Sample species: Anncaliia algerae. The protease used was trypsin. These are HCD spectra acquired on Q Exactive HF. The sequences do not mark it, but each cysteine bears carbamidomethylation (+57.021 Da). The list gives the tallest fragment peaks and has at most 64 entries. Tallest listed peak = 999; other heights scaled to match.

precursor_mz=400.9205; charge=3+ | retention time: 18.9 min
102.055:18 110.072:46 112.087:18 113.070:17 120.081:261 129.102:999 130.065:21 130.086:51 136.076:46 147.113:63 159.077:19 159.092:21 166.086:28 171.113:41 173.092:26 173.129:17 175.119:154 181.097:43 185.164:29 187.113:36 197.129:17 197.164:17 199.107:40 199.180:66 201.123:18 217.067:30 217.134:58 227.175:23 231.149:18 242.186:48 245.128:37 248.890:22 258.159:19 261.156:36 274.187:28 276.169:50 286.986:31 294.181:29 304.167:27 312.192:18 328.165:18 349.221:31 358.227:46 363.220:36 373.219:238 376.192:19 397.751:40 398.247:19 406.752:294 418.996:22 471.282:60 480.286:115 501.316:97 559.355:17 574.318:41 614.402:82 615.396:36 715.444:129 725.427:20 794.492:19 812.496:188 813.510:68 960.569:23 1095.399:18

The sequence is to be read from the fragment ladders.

Given a precursor m/z of 400.9205 and a charge of 3+, the neutral mass equals 1199.740 Da.

Series: y; read from: C-terminus; start: water plus a proton (19.018):
y1 175.119: +156.101 = R
y2 276.169: +101.050 = T
y3 373.219: +97.050 = P
y4 501.316: +128.097 = K
y5 614.402: +113.086 = L/I
y6 715.444: +101.042 = T
y7 812.496: +97.052 = P
From the end of the y ladder to the whole peptide (MH+): 388.25 = a stretch of undetermined residues

Putting the steps together: <388.25>PTLKPTR. This is not a full sequence. L stands for leucine or isoleucine, which have the same mass.

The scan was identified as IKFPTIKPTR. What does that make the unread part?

388.25 Da is IKF, whose residues add up to 388.247.
The whole peptide comes to 1199.739 Da, against 1199.740 measured.

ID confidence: secure
Peak identities: 112.087 (R-17 immonium) | 120.081 (F immonium) | 171.113 (internal PT-28) | 175.119 (y1) | 181.097 (internal PT-18) | 187.113 (y3^2+) | 199.107 (internal PT) | 217.134 (internal FP-28) | 242.186 (b2) | 245.128 (internal FP) | 258.159 (y2-18) | 276.169 (y2) | 294.181 (b5^2+) | 312.192 (internal PTI) | 349.221 (y6-18^2+) | 358.227 (y6^2+) | 373.219 (y3) | 397.751 (y7-18^2+) | 398.247 (y7-17^2+) | 406.752 (y7^2+) | 471.282 (y8-18^2+) | 480.286 (y8^2+) | 501.316 (y4) | 614.402 (y5) | 715.444 (y6) | 794.492 (y7-18) | 812.496 (y7)